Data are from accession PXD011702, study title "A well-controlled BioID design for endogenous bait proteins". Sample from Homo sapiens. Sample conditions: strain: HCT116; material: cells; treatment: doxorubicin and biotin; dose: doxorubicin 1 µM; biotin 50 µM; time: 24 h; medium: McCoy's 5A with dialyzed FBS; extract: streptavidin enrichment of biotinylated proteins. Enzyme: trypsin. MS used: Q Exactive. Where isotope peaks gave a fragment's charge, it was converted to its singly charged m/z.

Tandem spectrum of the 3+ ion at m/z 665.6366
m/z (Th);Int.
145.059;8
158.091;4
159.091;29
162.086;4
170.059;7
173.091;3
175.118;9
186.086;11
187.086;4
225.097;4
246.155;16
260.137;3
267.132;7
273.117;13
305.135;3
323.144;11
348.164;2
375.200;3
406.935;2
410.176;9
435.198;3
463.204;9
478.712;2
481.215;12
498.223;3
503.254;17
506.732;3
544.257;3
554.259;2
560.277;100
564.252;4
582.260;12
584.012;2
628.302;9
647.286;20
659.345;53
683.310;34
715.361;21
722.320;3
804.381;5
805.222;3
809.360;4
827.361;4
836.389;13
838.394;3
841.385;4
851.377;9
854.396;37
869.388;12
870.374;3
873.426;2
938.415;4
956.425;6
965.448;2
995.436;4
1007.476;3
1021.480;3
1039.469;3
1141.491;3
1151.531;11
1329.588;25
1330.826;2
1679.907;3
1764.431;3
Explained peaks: no assignments
Leading candidate: unidentified